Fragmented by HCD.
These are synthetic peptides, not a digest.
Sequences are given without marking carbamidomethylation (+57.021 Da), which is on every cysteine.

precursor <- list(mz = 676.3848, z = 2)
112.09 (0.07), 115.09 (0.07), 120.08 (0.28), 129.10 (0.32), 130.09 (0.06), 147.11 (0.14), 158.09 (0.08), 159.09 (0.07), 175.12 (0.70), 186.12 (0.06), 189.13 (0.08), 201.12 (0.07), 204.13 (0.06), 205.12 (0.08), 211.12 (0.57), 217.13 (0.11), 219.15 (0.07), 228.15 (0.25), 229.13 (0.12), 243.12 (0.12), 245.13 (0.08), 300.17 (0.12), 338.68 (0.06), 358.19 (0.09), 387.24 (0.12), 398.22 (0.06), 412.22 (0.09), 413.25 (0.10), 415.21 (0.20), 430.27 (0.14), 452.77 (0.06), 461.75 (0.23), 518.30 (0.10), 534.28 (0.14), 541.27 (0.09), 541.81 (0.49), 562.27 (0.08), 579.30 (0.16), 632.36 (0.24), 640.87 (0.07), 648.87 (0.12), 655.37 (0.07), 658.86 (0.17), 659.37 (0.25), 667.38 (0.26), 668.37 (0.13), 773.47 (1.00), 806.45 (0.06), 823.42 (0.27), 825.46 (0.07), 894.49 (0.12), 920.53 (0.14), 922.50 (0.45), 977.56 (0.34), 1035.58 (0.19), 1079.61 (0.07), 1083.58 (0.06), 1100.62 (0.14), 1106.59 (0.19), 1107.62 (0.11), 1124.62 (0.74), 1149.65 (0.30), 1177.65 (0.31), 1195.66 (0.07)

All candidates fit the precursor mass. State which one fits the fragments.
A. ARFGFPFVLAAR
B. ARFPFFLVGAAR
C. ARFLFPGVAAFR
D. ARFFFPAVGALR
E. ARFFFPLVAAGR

A, ARFGFPFVLAAR. b and y ions that find a matching peak: 18 for A, 9 for B, 6 for C, 6 for D and 6 for E.

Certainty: 99%
Marked peaks: 773.47 is y7, 1124.62 is y10, 175.12 is y1, 211.12 is b2-17, 922.50 is b8, 977.56 is y9, 1177.65 is b11, 1149.65 is a11, 120.08 is immonium F, 823.42 is b7, 667.38 is parent-18(2+), 228.15 is b2, 632.36 is y11-17(2+), 461.75 is b8(2+), 415.21 is b4-17, 1035.58 is b9, 579.30 is b5, 430.27 is y4, 920.53 is y8, 300.17 is y3-17, 229.13 is y2-17, 387.24 is y7(2+), 217.13 is FP-28 internal, 518.30 is b9(2+), 413.25 is y4-17, 412.22 is b7(2+), 358.19 is b3-17, 158.09 is y1-17, 245.13 is FP internal, 562.27 is b5-17, 640.87 is y11(2+), 112.09 is immonium R-17, 338.68 is b6(2+)